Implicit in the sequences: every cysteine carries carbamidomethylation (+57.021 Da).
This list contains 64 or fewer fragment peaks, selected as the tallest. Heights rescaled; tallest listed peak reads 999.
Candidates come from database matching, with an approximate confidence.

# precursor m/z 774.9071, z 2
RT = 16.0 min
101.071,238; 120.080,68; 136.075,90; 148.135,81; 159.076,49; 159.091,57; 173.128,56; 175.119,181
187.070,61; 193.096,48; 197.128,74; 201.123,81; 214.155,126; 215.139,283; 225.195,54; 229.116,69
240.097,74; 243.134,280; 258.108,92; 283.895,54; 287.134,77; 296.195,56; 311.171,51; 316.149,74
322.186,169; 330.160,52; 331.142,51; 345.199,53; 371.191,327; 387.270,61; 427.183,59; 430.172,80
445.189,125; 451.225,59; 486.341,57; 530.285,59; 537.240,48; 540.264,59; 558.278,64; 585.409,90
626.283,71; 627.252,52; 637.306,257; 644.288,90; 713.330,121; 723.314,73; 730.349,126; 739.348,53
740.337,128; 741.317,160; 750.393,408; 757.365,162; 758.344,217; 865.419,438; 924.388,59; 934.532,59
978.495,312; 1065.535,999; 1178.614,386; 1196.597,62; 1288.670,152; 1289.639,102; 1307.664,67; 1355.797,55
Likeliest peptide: LEQLSIDIWEFR
Certainty: 99%
Modifications: none; Formula: C72H109N17O21; Monoisotopic mass: 1547.7984 Da; Matched intensity: 61%; Backbone bonds with an ion: 10 of 11; Neutral mass: 1547.800 Da; Order not fixed by the main ion series: L1-E2
Peaks accounted for: 175.12 y1, 322.19 y2, 451.23 y3, 637.31 y4, 750.39 y5, 865.42 y6, 978.50 y7, 1065.54 y8, 1178.61 y9, 243.13 b2, 371.19 b3, 1288.67 y10-H2O, 1289.64 y10-NH3, 215.14 a2, 173.13 int LS-CO, 201.12 int LS, 229.12 int ID, 240.10 int EQ-H2O, 258.11 int EQ, 316.15 int SID, 101.07 Q immonium, 120.08 F immonium, 159.09 W immonium

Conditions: Protease used: trypsin. Measured on Orbitrap Fusion Lumos.